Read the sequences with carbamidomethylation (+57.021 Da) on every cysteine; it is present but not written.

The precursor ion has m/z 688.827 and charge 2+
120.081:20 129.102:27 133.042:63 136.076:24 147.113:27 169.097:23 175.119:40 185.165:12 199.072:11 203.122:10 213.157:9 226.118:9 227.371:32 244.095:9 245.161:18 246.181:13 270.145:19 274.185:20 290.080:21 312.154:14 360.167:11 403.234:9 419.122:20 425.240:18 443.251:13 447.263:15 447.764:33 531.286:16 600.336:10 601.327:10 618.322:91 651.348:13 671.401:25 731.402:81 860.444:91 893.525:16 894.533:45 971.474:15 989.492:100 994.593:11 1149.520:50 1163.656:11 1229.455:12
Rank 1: GGLCEEISQEVR
Estimated confidence: confident, 99%
Could also be: none found
PTMs: only the fixed ones
Calculated monoisotopic mass: 1375.6402 Da
Backbone bonds with an ion: 9 of 11
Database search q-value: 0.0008
Protein match: Lactadherin (MFGE8, Q08431)
Position in protein: 35-46
Residues whose order the peaks leave open: G1-L3
Assignments:
- 175.119: y1
- 274.185: y2
- 403.234: y3
- 531.286: y4
- 618.322: y5
- 731.402: y6
- 860.444: y7
- 989.492: y8
- 1149.520: y9
- 971.474: y8-H2O
- 290.080: internal-CE
- 419.122: internal-CEE
- 133.042: C(cam) immonium

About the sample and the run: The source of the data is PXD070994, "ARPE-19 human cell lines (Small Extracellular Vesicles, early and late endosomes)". The material is from Homo sapiens. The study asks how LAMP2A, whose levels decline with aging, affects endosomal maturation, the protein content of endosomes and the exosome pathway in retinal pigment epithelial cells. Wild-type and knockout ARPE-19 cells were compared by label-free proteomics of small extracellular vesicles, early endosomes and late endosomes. Sample conditions: strain: ARPE-19; material: small extracellular vesicles. The sample was digested using trypsin. Recorded on Q Exactive HF.